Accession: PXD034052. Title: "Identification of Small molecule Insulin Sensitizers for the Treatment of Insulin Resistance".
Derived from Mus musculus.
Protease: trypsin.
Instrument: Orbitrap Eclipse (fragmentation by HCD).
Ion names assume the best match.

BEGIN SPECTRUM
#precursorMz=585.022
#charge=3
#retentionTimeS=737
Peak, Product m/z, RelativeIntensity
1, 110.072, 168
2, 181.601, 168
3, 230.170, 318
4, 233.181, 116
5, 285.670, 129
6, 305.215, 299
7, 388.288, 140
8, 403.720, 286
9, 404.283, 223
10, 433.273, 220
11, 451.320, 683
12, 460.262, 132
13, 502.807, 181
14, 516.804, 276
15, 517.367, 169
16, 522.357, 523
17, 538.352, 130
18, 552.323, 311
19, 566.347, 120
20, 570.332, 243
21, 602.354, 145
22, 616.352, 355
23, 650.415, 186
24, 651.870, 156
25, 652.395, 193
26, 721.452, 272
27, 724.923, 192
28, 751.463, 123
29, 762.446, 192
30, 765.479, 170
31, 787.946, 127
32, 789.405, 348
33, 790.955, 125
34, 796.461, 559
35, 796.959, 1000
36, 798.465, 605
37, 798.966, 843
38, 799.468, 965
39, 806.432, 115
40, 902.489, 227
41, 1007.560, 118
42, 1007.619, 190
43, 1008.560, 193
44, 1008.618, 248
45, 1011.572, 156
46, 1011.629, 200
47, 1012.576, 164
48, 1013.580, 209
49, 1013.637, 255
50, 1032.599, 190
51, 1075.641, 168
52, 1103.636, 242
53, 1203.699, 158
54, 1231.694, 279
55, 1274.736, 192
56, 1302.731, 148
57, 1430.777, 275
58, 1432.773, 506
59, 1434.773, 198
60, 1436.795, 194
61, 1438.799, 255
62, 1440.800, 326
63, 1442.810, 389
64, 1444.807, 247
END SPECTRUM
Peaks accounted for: 451.320: y1 +K[TMTpro] | 522.357: y2 +A | 650.415: y3 +Q | 721.452: y4 +A | 806.432: b4 | 403.720: b4²⁺ | 460.262: b5²⁺ +I | 1032.599: b6 +L | 516.804: b6²⁺ | 1103.636: b7 +A | 552.323: b7²⁺ | 1231.694: b8 +Q | 616.352: b8²⁺ | 1302.731: b9 +A | 651.870: b9²⁺ | 789.405: b4-NH3 | 902.489: b5-NH3 | 1075.641: a7 | 1203.699: a8 | 1274.736: a9 | 305.215: cleaved tag
Peptide: [TMTpro]-SREEILAQAK[TMTpro]
Confidence in the match: confident
Modified residues: a TMTpro tag on the N-terminus and a TMTpro tag on K10
Calculated monoisotopic mass: 1752.0391 Da
Intensity explained: 32%
Protein match: Myosin-9 (Myh9, Q8VDD5)
Protein's organism: Mus musculus
Precursor neutral mass: 1752.044 Da
Peptide ends: one end was not made by the enzyme
Residues the ladder does not order: S1-E4